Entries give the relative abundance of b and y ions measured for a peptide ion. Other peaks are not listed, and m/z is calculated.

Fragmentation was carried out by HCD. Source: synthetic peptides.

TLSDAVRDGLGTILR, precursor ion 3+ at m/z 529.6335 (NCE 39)
175.119|33.5 <y1>;
215.139|19.8 <b2>;
288.203|5.0 <y2>;
401.287|5.7 <y3>;
559.356|6.3 <y5>;
585.851|41.1 <y11++>;
643.365|11.8 <y12++>;
686.881|100.0 <y13++>;
729.462|9.1 <y7>;
743.423|10.2 <y14++>;
844.489|7.6 <y8>

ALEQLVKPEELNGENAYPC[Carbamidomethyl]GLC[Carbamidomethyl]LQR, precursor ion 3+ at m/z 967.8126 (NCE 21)
175.119|2.8 <y1>;
185.128|2.0 <b2>;
416.262|1.9 <y3>;
442.230|2.4 <b4>;
502.244|44.3 <y8++>;
555.314|4.3 <b5>;
576.292|4.9 <y4>;
583.776|13.4 <y9++>;
654.382|10.3 <b6>;
676.316|1.8 <y11++>;
746.398|6.6 <y6>;
782.477|2.3 <b7>;
832.928|2.7 <b15++>;
868.447|19.4 <b16++>;
906.428|3.6 <y7>;
949.978|8.0 <b17++>;
1003.481|100.0 <y8>;
1060.480|2.8 <y18++>;
1166.545|14.6 <y9>;
1237.582|4.0 <y10>;
1250.699|4.3 <b11>;
1351.625|7.0 <y11>

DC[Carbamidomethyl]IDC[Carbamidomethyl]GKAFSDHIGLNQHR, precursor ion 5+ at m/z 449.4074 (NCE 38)
156.593|4.2 <y2++>;
175.119|55.9 <y1>;
276.065|31.2 <b2>;
277.643|4.2 <y4++>;
312.178|25.0 <y2>;
334.185|3.4 <y5++>;
362.696|14.0 <y6++>;
389.149|3.7 <b3>;
419.238|6.5 <y7++>;
440.236|14.2 <y3>;
487.768|10.1 <y8++>;
545.281|5.3 <y9++>;
554.279|27.9 <y4>;
588.797|10.0 <y10++>;
662.331|10.1 <y11++>;
667.363|10.1 <y5>;
697.850|8.6 <y12++>;
724.385|100.0 <y6>;
790.408|2.8 <y14++>;
837.469|25.4 <y7>;
974.528|5.2 <y8>

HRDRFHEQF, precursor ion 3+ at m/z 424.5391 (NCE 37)
166.086|65.3 <y1>;
283.151|39.2 <b4++>;
294.167|9.6 <b2>;
356.686|16.5 <b5++>;
425.215|100.0 <b6++>;
489.736|42.3 <b7++>;
712.364|11.1 <b5>

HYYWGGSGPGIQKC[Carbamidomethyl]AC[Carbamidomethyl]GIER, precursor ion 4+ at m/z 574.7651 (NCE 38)
175.119|40.6 <y1>;
301.130|66.3 <b2>;
304.162|13.8 <y2>;
325.640|2.1 <b4++>;
354.150|2.7 <b5++>;
417.246|7.3 <y3>;
463.564|21.1 <y12+++>;
464.193|30.1 <b3>;
474.267|45.9 <y4>;
497.234|18.6 <y8++>;
561.263|9.8 <y9++>;
617.805|7.8 <y10++>;
634.298|41.6 <y5>;
646.316|34.8 <y11++>;
650.272|12.4 <b4>;
694.842|28.1 <y12++>;
705.335|52.9 <y6>;
707.294|12.1 <b5>;
723.353|12.9 <y13++>;
764.315|14.5 <b6>;
766.869|3.7 <y14++>;
795.380|2.8 <y15++>;
865.365|100.0 <y7>;
908.369|9.9 <b8>;
993.460|54.5 <y8>;
1121.519|30.7 <y9>;
1291.625|6.1 <y11>